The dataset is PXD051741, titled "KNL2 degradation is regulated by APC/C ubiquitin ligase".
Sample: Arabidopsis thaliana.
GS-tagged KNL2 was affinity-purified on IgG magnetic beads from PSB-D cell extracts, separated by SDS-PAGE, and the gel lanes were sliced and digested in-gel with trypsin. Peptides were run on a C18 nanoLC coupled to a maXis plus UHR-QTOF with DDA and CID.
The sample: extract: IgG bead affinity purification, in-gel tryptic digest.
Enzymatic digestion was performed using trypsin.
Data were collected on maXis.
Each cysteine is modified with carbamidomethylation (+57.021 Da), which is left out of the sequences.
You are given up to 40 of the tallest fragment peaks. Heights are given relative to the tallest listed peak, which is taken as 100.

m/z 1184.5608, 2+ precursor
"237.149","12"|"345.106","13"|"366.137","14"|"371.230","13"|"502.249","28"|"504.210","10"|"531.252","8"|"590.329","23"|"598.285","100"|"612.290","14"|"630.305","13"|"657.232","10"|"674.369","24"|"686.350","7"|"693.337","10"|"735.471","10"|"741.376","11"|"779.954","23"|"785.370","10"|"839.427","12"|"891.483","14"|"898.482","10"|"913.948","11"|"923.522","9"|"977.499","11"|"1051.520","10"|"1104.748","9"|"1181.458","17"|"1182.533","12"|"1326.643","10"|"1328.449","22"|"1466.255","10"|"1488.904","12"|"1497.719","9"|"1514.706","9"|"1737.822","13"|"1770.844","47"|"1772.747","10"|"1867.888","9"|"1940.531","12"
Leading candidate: SSVDIQPEWNMLEQIPFSTF
Posterior probability: 0.90
PTMs: none; Elemental formula: C108H158N24O34S; Calculated monoisotopic mass: 2367.1093 Da; Mass error: -1.0 ppm; Cleavages seen: 6 of 19; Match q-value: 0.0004; Termini: one end was not made by the enzyme; Stretches of unproven order: S1-I5, P7-W9, N10-E13, Q14-I15, F17-F20
Peak identities:
- 598.285: y5
- 839.427: y7
- 1326.643: y11
- 502.249: b5
- 630.305: b6
- 1770.844: b15
- 1867.888: b16
- 612.290: b6-H2O